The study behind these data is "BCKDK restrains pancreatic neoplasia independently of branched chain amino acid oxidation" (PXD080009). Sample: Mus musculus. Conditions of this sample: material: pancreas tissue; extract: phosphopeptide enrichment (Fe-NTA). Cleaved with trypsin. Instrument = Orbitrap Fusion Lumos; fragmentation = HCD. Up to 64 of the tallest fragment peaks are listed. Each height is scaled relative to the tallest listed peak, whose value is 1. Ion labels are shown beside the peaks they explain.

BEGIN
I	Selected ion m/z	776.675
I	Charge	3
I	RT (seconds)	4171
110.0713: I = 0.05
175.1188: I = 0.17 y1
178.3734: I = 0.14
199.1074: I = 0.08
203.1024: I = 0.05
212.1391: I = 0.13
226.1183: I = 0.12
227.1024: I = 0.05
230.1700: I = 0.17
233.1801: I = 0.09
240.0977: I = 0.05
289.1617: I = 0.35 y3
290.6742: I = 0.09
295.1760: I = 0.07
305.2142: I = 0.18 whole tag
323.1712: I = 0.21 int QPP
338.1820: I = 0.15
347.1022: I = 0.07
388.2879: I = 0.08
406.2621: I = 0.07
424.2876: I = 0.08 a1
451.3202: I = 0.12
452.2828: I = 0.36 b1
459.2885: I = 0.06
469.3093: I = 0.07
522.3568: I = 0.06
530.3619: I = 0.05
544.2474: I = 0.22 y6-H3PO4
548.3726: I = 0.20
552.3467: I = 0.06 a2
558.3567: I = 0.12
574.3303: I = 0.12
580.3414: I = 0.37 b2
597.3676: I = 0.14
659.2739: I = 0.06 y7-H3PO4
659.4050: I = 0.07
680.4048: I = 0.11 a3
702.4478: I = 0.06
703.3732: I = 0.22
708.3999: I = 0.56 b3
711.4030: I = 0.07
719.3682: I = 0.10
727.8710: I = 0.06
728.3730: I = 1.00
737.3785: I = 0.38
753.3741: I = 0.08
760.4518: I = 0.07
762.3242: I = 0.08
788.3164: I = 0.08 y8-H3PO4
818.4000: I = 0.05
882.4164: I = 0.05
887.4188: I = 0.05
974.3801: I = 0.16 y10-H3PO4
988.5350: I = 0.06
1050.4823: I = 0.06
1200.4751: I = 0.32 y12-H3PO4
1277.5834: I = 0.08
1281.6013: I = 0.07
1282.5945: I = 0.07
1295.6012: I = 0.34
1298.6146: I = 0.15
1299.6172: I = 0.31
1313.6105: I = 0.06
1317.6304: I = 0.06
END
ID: (tmtpro)-FQQPPQPEGEEDAS(ph)DGGR [almost certain, 99%]
Mods: a TMTpro tag on the N-terminus and phosphorylation on S14
Formula: C88[13C]7H144N25[15N]2O39P
Monoisotopic mass: 2327.0028 Da
Matched intensity: 35%
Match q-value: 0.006
Protein's organism: Mus musculus
Stretches of unproven order: P4-D15